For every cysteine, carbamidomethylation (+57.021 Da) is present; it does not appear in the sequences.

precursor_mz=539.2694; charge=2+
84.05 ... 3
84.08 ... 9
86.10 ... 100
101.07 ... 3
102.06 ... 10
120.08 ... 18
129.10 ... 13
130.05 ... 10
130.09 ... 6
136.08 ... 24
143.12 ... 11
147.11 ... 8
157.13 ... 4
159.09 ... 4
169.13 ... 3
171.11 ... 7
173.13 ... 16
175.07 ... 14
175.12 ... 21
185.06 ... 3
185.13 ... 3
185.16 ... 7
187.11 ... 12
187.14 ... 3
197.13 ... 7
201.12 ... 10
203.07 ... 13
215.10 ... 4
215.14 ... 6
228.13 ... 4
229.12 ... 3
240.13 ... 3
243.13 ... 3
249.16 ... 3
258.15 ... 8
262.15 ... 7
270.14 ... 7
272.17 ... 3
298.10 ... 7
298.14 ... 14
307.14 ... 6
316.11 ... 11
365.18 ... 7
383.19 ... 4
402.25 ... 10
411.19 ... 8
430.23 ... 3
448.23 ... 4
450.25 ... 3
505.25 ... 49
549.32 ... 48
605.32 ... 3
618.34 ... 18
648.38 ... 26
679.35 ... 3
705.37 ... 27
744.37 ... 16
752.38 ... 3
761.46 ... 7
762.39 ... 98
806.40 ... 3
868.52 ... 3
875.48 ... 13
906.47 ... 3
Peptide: DSLGSLGWSR
Confidence: very high
Chemical formula: C46H72N14O16
Share of listed intensity explained: 58%
Organism: Sordaria macrospora
Measured neutral mass: 1076.524 Da
Assigned peaks: L/I immonium 86.10 | y7 762.39 | y4 505.25 | y6 705.37 | y1 175.12 | y5 618.34 | y7-H2O 744.37 | internal SL-CO 173.13 | b3-H2O 298.14 | a2 175.07 | y8 875.48 | b2 203.07 | internal LG-CO 143.12 | internal SL 201.12 | internal SLG 258.15 | y2 262.15 | internal LG 171.11 | y3 448.23 | W immonium 159.09 | b2-H2O 185.06 | internal SLG-H2O 240.13

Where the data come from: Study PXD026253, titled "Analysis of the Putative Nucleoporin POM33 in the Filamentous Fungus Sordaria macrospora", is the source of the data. Origin (species): Sordaria macrospora. Mycelium grown 3 d in liquid BMM; anti-TagRFP-T immunoprecipitation on Protein G Dynabeads; SDS-PAGE, lanes cut into 4 pieces, tryptic in-gel digestion, C18 StageTips; nanoLC C18 94 min gradient, Q Exactive HF, top10 HCD DDA; MaxQuant LFQ. Sample details: material: mycelium; medium: biomalt maize medium (BMM), liquid; time: 3 days growth; extract: anti-TagRFP-T pulldown, in-gel tryptic digest. The digest was prepared with trypsin. The mass spectrometer was Q Exactive HF. Multiply charged fragments may be listed at their singly charged m/z, since the data were charge-deconvoluted.